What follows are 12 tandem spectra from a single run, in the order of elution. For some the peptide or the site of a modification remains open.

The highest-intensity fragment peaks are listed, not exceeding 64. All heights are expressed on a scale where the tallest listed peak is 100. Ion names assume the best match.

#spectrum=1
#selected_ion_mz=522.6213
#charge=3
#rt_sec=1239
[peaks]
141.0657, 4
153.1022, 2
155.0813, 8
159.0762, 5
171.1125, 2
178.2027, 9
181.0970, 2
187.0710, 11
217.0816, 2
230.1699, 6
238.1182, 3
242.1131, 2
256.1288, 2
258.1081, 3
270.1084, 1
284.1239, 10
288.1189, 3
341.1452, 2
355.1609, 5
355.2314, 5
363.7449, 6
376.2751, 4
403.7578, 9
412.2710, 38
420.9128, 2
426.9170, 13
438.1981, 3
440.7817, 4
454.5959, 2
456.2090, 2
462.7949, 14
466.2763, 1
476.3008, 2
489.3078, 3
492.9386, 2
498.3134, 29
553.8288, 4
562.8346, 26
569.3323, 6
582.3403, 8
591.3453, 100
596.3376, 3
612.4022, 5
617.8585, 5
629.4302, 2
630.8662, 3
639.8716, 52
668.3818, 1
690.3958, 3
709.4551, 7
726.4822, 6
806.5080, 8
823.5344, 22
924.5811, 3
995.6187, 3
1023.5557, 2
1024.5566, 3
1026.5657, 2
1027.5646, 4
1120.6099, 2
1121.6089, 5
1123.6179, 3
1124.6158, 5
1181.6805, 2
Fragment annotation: nothing assigned
Leading candidate: none found

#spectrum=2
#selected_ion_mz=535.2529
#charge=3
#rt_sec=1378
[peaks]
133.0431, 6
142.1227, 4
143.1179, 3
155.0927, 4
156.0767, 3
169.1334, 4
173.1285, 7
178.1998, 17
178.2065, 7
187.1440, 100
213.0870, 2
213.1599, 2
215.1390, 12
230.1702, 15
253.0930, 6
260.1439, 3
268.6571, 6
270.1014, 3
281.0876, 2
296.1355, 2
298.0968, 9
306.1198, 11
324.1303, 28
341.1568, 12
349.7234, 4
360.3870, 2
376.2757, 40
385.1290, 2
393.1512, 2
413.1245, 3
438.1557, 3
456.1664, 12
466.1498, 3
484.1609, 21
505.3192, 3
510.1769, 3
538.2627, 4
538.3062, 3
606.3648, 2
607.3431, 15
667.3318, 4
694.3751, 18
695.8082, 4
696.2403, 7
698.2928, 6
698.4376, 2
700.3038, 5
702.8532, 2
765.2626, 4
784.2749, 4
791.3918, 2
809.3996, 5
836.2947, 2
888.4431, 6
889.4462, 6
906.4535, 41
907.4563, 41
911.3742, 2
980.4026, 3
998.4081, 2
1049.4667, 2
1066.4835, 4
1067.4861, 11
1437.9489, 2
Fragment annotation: y(1) +K(tmt) at 376.2757, y(2)^2+ +C(cam) at 268.6571, y(3) +A at 607.3431, y(4) +S at 694.3751, y(5) +D at 809.3996, y(6) +P at 906.4535, y(7) +C(cam) at 1066.4835, b(2) +TI at 215.1390, b(5) +ADH at 538.2627, b(6) +C(cam) at 698.2928, y(2)-NH3^2+ at 260.1439, y(5)-H2O at 791.3918, y(6)-H2O at 888.4431, y(7)-NH3 at 1049.4667, a(2) at 187.1440, int. PD at 213.0870, int. DH at 253.0930, int. HC(cam)-CO at 270.1014, int. HC(cam) at 298.0968, int. ADH at 324.1303, int. DHC(cam) at 413.1245, int. ADHC(cam) at 484.1609, int. DHC(cam)P at 510.1769, immonium C(cam) at 133.0431, tag ion at 230.1702, y(6)-H2O M+1 at 889.4462, y(6) M+1 at 907.4563
Leading candidate: TIADHC(cam)PDSAC(cam)K(tmt) (99%)

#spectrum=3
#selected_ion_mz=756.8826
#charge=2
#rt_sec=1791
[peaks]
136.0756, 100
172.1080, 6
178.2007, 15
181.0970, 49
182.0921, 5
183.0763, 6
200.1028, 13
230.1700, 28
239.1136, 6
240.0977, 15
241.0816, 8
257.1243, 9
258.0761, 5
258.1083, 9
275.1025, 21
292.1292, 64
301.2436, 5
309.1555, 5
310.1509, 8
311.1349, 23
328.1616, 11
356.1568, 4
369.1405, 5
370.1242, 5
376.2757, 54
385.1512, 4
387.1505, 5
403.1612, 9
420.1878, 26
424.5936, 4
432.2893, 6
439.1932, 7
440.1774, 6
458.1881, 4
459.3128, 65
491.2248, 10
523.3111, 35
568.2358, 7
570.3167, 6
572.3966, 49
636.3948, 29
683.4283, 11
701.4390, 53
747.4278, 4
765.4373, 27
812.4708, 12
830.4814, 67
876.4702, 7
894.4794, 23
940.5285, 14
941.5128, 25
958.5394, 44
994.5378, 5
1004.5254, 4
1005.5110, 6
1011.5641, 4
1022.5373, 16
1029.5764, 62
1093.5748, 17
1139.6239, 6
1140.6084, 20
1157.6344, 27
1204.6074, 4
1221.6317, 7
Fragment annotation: y(1) +K(tmt) at 376.2757, y(2) +M(ox) at 523.3111, y(3) +I at 636.3948, y(4) +E at 765.4373, y(5) +E at 894.4794, y(6) +Q at 1022.5373, y(7) +A at 1093.5748, y(8) +Q at 1221.6317, b(2) +YQ at 292.1292, b(3) +Q at 420.1878, b(4) +A at 491.2248, y(2)-CH4SO at 459.3128, y(3)-CH4SO at 572.3966, y(4)-CH4SO at 701.4390, y(4)-H2O at 747.4278, y(5)-CH4SO at 830.4814, y(5)-H2O at 876.4702, y(6)-CH4SO at 958.5394, y(6)-H2O at 1004.5254, y(6)-NH3 at 1005.5110, y(7)-CH4SO at 1029.5764, y(8)-CH4SO at 1157.6344, y(8)-NH3 at 1204.6074, b(2)-NH3 at 275.1025, b(3)-NH3 at 403.1612, int. QQA at 328.1616, int. QEE-H2O at 369.1405, int. QEE at 387.1505, int. AQEE at 458.1881, immonium Y at 136.0756, tag ion at 230.1700
Leading candidate: YQQAQEEIM(ox)K(tmt) (99%)

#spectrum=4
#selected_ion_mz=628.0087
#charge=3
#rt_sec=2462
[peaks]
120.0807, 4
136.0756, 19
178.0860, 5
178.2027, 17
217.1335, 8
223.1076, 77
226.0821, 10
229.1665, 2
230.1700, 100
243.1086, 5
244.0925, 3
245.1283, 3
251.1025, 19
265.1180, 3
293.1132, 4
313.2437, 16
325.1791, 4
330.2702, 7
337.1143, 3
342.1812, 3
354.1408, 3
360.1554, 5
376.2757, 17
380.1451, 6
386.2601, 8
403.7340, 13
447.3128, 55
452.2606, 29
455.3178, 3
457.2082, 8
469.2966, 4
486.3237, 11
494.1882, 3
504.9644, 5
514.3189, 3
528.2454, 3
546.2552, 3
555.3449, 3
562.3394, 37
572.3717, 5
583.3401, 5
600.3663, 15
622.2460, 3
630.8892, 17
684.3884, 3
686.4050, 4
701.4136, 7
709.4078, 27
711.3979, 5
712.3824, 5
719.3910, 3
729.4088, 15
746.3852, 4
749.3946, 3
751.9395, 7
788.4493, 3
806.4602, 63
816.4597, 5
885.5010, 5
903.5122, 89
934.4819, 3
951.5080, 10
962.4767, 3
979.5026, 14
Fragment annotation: y(1) +K(tmt) at 376.2757, y(2) +A at 447.3128, y(3) +D at 562.3394, y(4) +F at 709.4078, y(5) +P at 806.4602, y(5)^2+ at 403.7340, y(6) +P at 903.5122, y(6)^2+ at 452.2606, y(7)^2+ +K(tmt) at 630.8892, y(9)^2+ +NQ at 751.9395, y(10)^2+ +E at 816.4597, b(2) +SY at 251.1025, b(3) +E at 380.1451, b(4) +N at 494.1882, b(5) +Q at 622.2460, b(6) +K(tmt) at 979.5026, y(5)-H2O at 788.4493, y(6)-H2O at 885.5010, y(8)-NH3^2+ at 686.4050, b(6)-NH3 at 962.4767, a(2) at 223.1076, a(6) at 951.5080, int. PF-CO at 217.1335, int. EN-H2O at 226.0821, int. NQ at 243.1086, int. EN at 244.0925, int. PF at 245.1283, int. YE-CO at 265.1180, int. YE at 293.1132, int. PPF at 342.1812, int. PFD at 360.1554, int. K(tmt)P at 455.3178, int. PPFD at 457.2082, int. QK(tmt) at 486.3237, int. PPFDA at 528.2454, int. NQK(tmt) at 600.3663, int. ENQK(tmt) at 729.4088, immonium F at 120.0807, immonium Y at 136.0756, tag ion at 230.1700
Leading candidate: SYENQK(tmt)PPFDAK(tmt) (99%)

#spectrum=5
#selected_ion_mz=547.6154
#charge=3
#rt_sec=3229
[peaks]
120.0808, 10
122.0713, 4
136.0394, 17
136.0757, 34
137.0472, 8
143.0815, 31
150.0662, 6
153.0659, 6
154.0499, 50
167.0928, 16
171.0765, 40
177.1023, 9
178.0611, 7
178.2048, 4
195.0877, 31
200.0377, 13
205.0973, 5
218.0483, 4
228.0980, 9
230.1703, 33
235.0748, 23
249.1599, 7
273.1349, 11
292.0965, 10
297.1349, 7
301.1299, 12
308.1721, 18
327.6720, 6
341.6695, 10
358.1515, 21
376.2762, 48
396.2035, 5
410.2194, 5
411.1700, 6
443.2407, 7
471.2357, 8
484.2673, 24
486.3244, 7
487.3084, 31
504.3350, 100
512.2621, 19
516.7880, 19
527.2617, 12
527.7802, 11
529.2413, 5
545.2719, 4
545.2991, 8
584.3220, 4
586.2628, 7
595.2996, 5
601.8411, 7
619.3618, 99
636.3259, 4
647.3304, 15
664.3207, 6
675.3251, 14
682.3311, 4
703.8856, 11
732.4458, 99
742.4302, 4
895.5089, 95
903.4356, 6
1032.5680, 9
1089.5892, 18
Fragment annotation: y(1) +K(tmt) at 376.2762, y(2) +Q at 504.3350, y(3) +D at 619.3618, y(4) +L at 732.4458, y(5) +Y at 895.5089, y(6) +H at 1032.5680, y(6)^2+ at 516.7880, y(7) +G at 1089.5892, y(7)^2+ at 545.2991, y(8)^2+ +I at 601.8411, y(10)^2+ +GF at 703.8856, b(2) +SM(ox) at 235.0748, b(3) +G at 292.0965, y(2)-H2O at 486.3244, y(2)-NH3 at 487.3084, b(2)-CH4SO at 171.0765, b(3)-CH4SO at 228.0980, b(6)-CH4SO at 545.2719, b(7)-CH4SO at 682.3311, int. GH-CO at 167.0928, int. GF-CO at 177.1023, int. GH at 195.0877, int. GF at 205.0973, int. HY-CO at 273.1349, int. HY at 301.1299, int. IGH at 308.1721, int. GHY at 358.1515, int. IGHY at 471.2357, int. HYLD at 529.2413, immonium F at 120.0808, immonium Y at 136.0757, tag ion at 230.1703
Leading candidate: SM(ox)GFIGHYLDQK(tmt) (99%)

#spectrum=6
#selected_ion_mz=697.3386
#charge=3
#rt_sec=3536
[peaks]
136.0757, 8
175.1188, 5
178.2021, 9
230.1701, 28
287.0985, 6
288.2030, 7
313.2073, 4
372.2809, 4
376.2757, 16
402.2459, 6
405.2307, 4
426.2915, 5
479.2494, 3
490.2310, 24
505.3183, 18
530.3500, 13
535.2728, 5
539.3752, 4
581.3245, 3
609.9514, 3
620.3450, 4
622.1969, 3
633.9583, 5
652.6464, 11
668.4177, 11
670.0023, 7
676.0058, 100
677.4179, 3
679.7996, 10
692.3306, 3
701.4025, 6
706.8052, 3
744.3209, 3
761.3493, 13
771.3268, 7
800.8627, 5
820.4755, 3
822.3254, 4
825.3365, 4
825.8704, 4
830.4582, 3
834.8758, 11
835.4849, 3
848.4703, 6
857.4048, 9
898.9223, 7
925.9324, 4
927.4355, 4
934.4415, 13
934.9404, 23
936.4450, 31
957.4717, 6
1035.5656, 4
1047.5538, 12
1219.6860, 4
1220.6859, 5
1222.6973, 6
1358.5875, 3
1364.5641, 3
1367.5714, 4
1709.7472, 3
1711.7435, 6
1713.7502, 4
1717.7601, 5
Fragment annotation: y(1) +K(tmt) at 376.2757, y(2) +E at 505.3183, y(3) +D at 620.3450, y(6) +SSY at 957.4717, y(9) +YTD(na) at 1358.5875, y(9)^2+ at 679.7996, y(10)^2+ +E at 744.3209, y(11)^2+ +L at 800.8627, y(12)^2+ +L at 857.4048, b(2)-CH4SO at 426.2915, b(3)-CH4SO at 539.3752, b(4)-CH4SO at 668.4177, precursor-CH4SO^3+ at 676.0058, immonium Y at 136.0757, tag ion at 230.1701
Leading candidate: (tmt)-M(ox)LLEYTDSSYDEK(tmt) + a sodium ion in place of a proton (+21.982 Da) (site open) (40%)

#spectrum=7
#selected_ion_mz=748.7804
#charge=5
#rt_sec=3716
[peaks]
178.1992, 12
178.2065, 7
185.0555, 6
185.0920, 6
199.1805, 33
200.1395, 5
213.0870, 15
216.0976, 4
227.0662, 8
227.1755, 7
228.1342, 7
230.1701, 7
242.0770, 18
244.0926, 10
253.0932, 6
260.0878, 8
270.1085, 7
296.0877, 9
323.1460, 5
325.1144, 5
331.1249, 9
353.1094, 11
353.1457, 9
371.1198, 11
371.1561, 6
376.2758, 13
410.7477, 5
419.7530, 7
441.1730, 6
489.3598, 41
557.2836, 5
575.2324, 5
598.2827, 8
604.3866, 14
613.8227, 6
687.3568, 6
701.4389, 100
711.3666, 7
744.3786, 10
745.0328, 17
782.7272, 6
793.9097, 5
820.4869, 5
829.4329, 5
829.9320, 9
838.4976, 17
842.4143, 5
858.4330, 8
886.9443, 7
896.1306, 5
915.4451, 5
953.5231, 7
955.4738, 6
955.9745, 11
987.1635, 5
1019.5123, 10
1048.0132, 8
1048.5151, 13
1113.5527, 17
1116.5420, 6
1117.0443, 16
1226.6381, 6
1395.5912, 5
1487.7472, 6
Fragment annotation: y(1) +K(tmt) at 376.2758, y(2) +I at 489.3598, y(3) +D at 604.3866, y(4) +P at 701.4389, y(5) +H at 838.4976, y(5)^2+ at 419.7530, y(6) +D at 953.5231, y(7) +C(cam) at 1113.5527, y(8) +I at 1226.6381, y(8)^2+ at 613.8227, y(9)^2+ +F at 687.3568, y(10) +N at 1487.7472, y(10)^2+ at 744.3786, y(11)^2+ +V at 793.9097, y(12)^2+ +A at 829.4329, y(13)^2+ +D at 886.9443, y(14)^2+ +H at 955.4738, y(15)^2+ +Q at 1019.5123, y(16)^2+ +G at 1048.0132, y(17)^2+ +H at 1116.5420, b(2) +LL at 227.1755, y(5)-H2O at 820.4869, y(5)-H2O^2+ at 410.7477, a(2) at 199.1805, int. PD-CO at 185.0920, int. LN-CO at 200.1395, int. PD at 213.0870, int. SGA at 216.0976, int. LN at 228.1342, int. DSG-H2O at 242.0770, int. QD at 244.0926, int. HD at 253.0932, int. DSG at 260.0878, int. PDG at 270.1085, int. HGQ at 323.1460, int. QDS at 331.1249, int. PDGT at 371.1561, int. PDGTLN at 598.2827, tag ion at 230.1701, y(12)^2+ M+1 at 829.9320, y(14)^2+ M+1 at 955.9745, y(16)^2+ M+1 at 1048.5151, y(17)^2+ M+1 at 1117.0443
Leading candidate: LLQDSGAPDGTLNIIHGQHDAVNFIC(cam)DHPDIK(tmt) (99%)

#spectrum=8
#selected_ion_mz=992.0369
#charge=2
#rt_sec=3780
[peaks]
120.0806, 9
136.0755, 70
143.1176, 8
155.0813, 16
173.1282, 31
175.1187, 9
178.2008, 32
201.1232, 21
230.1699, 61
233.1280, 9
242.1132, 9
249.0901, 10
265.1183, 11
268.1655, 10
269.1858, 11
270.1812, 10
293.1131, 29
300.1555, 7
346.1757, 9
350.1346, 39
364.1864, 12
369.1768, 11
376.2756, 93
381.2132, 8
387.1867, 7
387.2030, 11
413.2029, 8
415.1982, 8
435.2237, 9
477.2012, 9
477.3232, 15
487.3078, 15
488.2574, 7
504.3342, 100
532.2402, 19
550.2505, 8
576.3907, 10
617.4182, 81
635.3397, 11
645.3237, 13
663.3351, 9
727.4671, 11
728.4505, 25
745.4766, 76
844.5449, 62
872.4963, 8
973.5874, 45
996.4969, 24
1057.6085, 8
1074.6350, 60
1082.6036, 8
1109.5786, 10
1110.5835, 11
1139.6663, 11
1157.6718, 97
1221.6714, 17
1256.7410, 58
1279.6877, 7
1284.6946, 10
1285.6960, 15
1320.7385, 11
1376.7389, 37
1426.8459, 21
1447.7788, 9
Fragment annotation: y(1) +K(tmt) at 376.2756, y(2) +Q at 504.3342, y(3) +I at 617.4182, y(4) +Q at 745.4766, y(5) +V at 844.5449, y(6) +E at 973.5874, y(7) +T at 1074.6350, y(8) +M(ox) at 1221.6714, y(9) +V at 1320.7385, b(2) +SL at 201.1232, b(3) +Y at 364.1864, b(5) +EG at 550.2505, b(6) +L at 663.3351, y(2)-NH3 at 487.3078, y(4)-H2O at 727.4671, y(4)-NH3 at 728.4505, y(7)-NH3 at 1057.6085, y(8)-CH4SO at 1157.6718, y(9)-CH4SO at 1256.7410, y(11)-CH4SO at 1426.8459, b(3)-H2O at 346.1757, b(5)-H2O at 532.2402, b(6)-H2O at 645.3237, a(2) at 173.1282, a(6) at 635.3397, int. M(ox)T at 249.0901, int. YE-CO at 265.1183, int. GLV at 270.1812, int. YE at 293.1131, int. EGL at 300.1555, int. YEG at 350.1346, int. VM(ox)TE at 477.2012, immonium Y at 136.0755, tag ion at 230.1699
Leading candidate: SLYEGLVM(ox)TEVQIQK(tmt) (99%)

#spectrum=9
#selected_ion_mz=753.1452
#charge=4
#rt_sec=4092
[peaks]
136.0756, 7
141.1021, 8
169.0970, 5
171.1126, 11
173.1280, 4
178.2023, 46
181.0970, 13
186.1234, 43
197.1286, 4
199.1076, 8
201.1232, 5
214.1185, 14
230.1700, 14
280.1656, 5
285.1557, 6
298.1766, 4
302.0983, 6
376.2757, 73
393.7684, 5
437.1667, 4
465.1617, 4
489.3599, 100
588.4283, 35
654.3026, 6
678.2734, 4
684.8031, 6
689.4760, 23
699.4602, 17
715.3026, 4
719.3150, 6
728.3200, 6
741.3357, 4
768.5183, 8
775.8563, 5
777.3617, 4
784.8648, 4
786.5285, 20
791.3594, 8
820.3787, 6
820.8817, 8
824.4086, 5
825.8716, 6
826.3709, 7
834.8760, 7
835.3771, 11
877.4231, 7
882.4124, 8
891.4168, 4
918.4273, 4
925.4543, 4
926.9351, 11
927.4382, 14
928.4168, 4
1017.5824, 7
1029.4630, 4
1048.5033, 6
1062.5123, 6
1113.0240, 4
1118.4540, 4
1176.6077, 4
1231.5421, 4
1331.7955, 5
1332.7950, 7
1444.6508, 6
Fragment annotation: y(1) +K(tmt) at 376.2757, y(2) +I at 489.3599, y(3) +V at 588.4283, y(4) +T at 689.4760, y(5) +P at 786.5285, y(5)^2+ at 393.7684, b(2) +NV at 214.1185, b(3) +A at 285.1557, b(6) +DDY at 678.2734, b(7) +I at 791.3594, b(8) +H at 928.4168, b(9) +T at 1029.4630, b(13) at 1444.6508, b(15)^2+ +HS at 834.8760, b(16)^2+ +L at 891.4168, b(17)^2+ +A at 926.9351, y(5)-H2O at 768.5183, b(15)-H2O^2+ at 825.8716, b(16)-H2O^2+ at 882.4124, b(17)-NH3^2+ at 918.4273, a(2) at 186.1234, int. VA at 171.1126, int. SL-CO at 173.1280, int. PT-H2O at 181.0970, int. PT at 199.1076, int. SL at 201.1232, int. PTV-H2O at 280.1656, int. PTV at 298.1766, int. ADD at 302.0983, int. ADDY at 465.1617, immonium Y at 136.0756, tag ion at 230.1700, b(15)-H2O^2+ M+1 at 826.3709, b(15)^2+ M+1 at 835.3771, b(17)^2+ M+1 at 927.4382
Leading candidate: NVADDYIHTAAC(cam)LHSLALEEPTVIK(tmt) (99%)

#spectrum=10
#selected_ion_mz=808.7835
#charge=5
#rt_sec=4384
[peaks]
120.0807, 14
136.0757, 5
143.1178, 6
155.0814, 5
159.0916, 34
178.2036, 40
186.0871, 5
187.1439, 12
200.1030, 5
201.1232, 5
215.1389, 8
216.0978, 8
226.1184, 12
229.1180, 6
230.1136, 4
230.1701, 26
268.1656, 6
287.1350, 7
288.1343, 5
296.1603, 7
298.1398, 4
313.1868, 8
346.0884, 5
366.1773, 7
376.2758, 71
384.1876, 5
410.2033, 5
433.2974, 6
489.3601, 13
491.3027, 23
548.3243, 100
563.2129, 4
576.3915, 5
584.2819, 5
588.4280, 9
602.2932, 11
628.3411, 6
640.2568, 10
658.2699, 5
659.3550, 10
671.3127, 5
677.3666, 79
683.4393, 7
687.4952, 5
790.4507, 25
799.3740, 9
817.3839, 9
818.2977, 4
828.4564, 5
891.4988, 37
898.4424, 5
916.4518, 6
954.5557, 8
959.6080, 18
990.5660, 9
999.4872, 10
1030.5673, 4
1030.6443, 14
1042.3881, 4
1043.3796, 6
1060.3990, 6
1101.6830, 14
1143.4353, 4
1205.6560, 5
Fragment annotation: y(1) +K(tmt) at 376.2758, y(2) +D at 491.3027, y(3) +G at 548.3243, y(4) +E at 677.3666, y(5) +L at 790.4507, y(6) +T at 891.4988, y(7) +V at 990.5660, y(9) +SQ at 1205.6560, b(2) +QA at 200.1030, b(3) +I at 313.1868, b(6) +DDD at 658.2699, b(7) +C(cam) at 818.2977, b(9) +NQ at 1060.3990, y(4)-H2O at 659.3550, b(3)-NH3 at 296.1603, b(4)-H2O at 410.2033, b(6)-H2O at 640.2568, b(9)-H2O at 1042.3881, b(9)-NH3 at 1043.3796, b(10)-H2O at 1143.4353, int. GQ at 186.0871, int. TL-CO at 187.1439, int. VT at 201.1232, int. TL at 215.1389, int. SQ at 216.0978, int. PQ at 226.1184, int. ID at 229.1180, int. QT at 230.1136, int. QTG at 287.1350, int. DDD at 346.0884, int. PQGT at 384.1876, int. PQGTFA at 602.2932, immonium F at 120.0807, immonium W at 159.0916, tag ion at 230.1701
Leading candidate: QAIDDDC(cam)NQTGQMTAGLLDWPQGTFASQVTLEGDK(tmt) (90%)

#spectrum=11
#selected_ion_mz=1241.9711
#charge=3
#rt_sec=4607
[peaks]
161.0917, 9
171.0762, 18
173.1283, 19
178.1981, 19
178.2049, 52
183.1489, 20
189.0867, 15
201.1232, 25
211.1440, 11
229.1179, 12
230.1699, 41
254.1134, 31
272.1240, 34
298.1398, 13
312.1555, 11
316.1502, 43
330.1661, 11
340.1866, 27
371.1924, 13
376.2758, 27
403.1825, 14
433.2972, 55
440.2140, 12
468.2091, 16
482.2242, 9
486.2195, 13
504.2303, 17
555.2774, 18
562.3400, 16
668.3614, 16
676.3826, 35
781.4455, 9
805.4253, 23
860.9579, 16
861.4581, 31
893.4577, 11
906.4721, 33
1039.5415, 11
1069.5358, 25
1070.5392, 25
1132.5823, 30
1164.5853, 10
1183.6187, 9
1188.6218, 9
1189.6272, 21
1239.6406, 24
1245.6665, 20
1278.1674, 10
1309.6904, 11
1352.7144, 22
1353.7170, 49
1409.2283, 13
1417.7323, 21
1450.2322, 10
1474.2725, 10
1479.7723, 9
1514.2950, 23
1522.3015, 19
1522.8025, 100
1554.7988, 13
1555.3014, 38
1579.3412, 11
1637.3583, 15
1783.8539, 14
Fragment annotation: y(1) +K(tmt) at 376.2758, y(2) +G at 433.2972, y(3) +E at 562.3400, y(4) +N at 676.3826, y(5) +E at 805.4253, y(6) +T at 906.4721, y(7) +Y at 1069.5358, y(9) +GL at 1239.6406, y(10) +L at 1352.7144, b(2) +TS at 189.0867, b(5) +TVD at 504.2303, b(2)-H2O at 171.0762, b(3)-H2O at 272.1240, b(4)-H2O at 371.1924, b(5)-H2O at 486.2195, b(18)-H2O^2+ at 1039.5415, a(2) at 161.0917, int. TVD-H2O at 298.1398, int. IES-H2O at 312.1555, int. TVD at 316.1502, int. IES at 330.1661, int. PIE at 340.1866, int. STVD at 403.1825, int. PIESQ at 555.2774, int. PIESQL at 668.3614, tag ion at 230.1699, y(7) M+1 at 1070.5392
Leading candidate: TSTVDLPIESQLLWQLDREM(ox)LGLYTENEGK(tmt) (85%)

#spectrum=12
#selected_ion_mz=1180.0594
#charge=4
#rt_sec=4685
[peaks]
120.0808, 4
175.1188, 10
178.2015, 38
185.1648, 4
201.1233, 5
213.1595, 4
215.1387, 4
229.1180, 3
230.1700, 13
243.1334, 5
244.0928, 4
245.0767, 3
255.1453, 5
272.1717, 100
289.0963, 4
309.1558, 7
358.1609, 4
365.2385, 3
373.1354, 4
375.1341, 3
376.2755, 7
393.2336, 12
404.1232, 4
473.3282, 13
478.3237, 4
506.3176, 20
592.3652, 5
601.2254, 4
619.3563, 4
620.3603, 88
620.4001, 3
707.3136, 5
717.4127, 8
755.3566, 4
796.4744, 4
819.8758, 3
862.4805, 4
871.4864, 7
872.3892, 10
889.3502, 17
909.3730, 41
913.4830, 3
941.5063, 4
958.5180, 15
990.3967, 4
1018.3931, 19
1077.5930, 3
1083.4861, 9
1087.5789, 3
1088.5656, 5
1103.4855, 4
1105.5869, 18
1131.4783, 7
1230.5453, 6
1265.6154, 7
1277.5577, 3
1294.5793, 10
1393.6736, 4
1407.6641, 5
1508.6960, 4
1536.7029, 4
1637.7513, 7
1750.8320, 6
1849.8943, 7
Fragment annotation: y(1) +R at 175.1188, y(2) +P at 272.1717, y(7) at 872.3892, y(9) +PN at 1083.4861, y(11) +NP at 1294.5793, y(12) +L at 1407.6641, y(13) +E at 1536.7029, b(1) +(tmt)-Y at 393.2336, b(2) +I at 506.3176, b(3) +N at 620.3603, b(4) +P at 717.4127, b(6) +PG at 871.4864, b(7) +S at 958.5180, b(8) +F at 1105.5869, b(9) +C(cam) at 1265.6154, b(10) +Q at 1393.6736, b(11) +D at 1508.6960, b(12) +E at 1637.7513, b(13) +L at 1750.8320, b(14) +V at 1849.8943, y(2)-NH3 at 255.1453, y(11)-NH3 at 1277.5577, b(8)-H2O at 1087.5789, b(8)-NH3 at 1088.5656, a(1) at 365.2385, a(2) at 478.3237, a(3) at 592.3652, a(8) at 1077.5930, int. LV-CO at 185.1648, int. LS at 201.1233, int. LV at 213.1595, int. EL-CO at 215.1387, int. VE at 229.1180, int. EL at 243.1334, int. QD at 244.0928, int. DE at 245.0767, int. C(cam)Q at 289.0963, int. NPP at 309.1558, int. DEL at 358.1609, int. QDE at 373.1354, int. C(cam)QD at 404.1232, int. PWDSD at 601.2254, int. PPNPWD at 707.3136, immonium F at 120.0808, tag ion at 230.1700
Leading candidate: (tmt)-YINPPGSFC(cam)QDELVIEM(ox)DENNGLSLVELNPPNPWDSDPR with an M+1 precursor (95%)

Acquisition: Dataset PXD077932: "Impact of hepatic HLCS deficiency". The sample was prepared from Mus musculus. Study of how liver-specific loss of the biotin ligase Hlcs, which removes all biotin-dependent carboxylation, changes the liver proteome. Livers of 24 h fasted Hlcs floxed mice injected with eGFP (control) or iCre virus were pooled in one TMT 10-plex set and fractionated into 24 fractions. Proteins were subjected to digestion with trypsin. Which instrument and fragmentation? Orbitrap Fusion Lumos and HCD.